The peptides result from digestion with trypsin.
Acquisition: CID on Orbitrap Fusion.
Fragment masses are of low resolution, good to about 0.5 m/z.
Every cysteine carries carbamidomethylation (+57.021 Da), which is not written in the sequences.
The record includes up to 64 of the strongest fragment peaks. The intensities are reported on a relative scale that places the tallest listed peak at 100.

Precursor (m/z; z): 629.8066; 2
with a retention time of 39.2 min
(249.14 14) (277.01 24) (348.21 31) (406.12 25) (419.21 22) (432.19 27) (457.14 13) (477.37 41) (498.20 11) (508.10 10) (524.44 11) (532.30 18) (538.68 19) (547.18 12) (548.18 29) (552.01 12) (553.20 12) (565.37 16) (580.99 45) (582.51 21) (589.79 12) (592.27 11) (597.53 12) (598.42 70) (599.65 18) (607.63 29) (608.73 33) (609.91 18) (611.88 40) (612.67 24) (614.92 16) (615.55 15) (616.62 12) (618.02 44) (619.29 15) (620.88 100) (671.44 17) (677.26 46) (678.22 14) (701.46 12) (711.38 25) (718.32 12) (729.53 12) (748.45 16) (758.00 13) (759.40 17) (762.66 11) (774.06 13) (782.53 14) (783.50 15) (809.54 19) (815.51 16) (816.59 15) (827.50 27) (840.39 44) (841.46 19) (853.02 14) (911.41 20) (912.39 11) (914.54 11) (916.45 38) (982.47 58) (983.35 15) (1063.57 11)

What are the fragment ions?
249.14: a_2, 348.21: b_3, 406.12: y_3, 419.21: b_4, 477.37: y_4, 548.18: y_5, 620.88: prec-H2O 2+, 677.26: y_6, 678.22: y_6 isotope, 711.38: b_6, 840.39: y_7, 841.46: y_7 isotope, 911.41: y_8, 912.39: y_8 isotope, 982.47: y_9, 983.35: y_9 isotope

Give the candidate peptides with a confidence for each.
IYAAYEAACAR, 0.99

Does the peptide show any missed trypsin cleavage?
No, none.

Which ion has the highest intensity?
That peak, m/z 620.88, is prec-H2O 2+: the whole peptide after loss of water.